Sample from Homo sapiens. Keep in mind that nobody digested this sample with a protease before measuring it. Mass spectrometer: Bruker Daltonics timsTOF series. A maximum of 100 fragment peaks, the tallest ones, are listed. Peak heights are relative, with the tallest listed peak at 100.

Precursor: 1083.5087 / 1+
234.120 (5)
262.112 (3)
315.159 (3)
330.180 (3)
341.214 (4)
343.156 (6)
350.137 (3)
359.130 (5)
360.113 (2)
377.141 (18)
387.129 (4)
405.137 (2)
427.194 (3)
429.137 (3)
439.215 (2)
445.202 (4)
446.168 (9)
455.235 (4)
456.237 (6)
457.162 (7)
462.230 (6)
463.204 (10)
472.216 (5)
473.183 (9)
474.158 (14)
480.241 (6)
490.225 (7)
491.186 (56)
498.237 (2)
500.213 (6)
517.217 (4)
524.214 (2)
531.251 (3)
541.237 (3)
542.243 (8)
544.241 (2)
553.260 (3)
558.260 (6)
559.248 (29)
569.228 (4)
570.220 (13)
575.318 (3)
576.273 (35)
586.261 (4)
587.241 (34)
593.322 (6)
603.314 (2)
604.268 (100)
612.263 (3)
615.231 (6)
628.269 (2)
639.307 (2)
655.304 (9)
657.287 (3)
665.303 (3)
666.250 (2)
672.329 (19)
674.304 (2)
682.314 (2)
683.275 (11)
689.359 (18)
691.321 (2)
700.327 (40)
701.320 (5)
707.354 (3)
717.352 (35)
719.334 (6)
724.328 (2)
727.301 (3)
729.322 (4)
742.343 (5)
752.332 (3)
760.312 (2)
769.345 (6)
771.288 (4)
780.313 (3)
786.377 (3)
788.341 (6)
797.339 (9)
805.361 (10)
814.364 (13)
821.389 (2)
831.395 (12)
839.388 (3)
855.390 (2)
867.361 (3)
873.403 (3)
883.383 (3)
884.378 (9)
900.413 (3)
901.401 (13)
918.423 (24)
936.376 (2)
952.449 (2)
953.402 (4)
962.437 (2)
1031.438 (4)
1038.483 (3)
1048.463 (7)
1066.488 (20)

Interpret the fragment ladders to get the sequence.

The precursor, m/z 1083.5087 with charge state 1+, has neutral mass 1082.501 Da.

y series | from C-terminus | start H2O + H+ (19.018):
y ion 480.241: +461.223 = an unassigned stretch
y ion 593.322: +113.081 = L/I
y ion 707.354: +114.032 = N
MH+ minus the last y ion: 376.15 = an unassigned stretch

Series: b; read from: N-terminus; start: a proton (1.007):
b2 262.112: +261.105 = a mass that would fit F + N
b3 377.141: +115.029 = D
b4 491.186: +114.045 = N
b5 604.268: +113.082 = L/I
b6 717.352: +113.084 = L/I
b7 831.395: +114.043 = N
b8 918.423: +87.028 = S
Remainder from the last b ion to MH+ minus water: 147.08 = F

From these steps alone: [gap 261.105]DNLLNSF. L is written for L/I.

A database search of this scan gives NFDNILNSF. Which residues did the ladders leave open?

NF accounts for the 261.105 gap (calc. 261.111).
The peptide's calculated mass is 1082.503 Da.

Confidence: confident
Peaks accounted for: 604.268 [b5] | 491.186 [b4] | 700.327 [b6-NH3] | 717.352 [b6] | 576.273 [a5] | 587.241 [b5-NH3] | 918.423 [b8] | 1066.488 [parent-NH3] | 689.359 [y6-H2O] | 377.141 [b3] | 474.158 [b4-NH3] | 901.401 [b8-NH3] | 814.364 [b7-NH3] | 831.395 [b7] | 805.361 [y7-NH3] | 473.183 [b4-H2O] | 490.225 [FDNI internal] | 343.156 [DNI internal] | 593.322 [y5] | 462.230 [y4-H2O] | 456.237 [DNIL internal] | 480.241 [y4] | 701.320 [b6-NH3+i] | 234.120 [a2] | 341.214 [NIL internal] | 586.261 [b5-H2O] | 707.354 [y6] | 262.112 [b2] | 575.318 [y5-H2O] | 900.413 [b8-H2O] | 315.159 [LNS internal] | 952.449 [y8-NH3]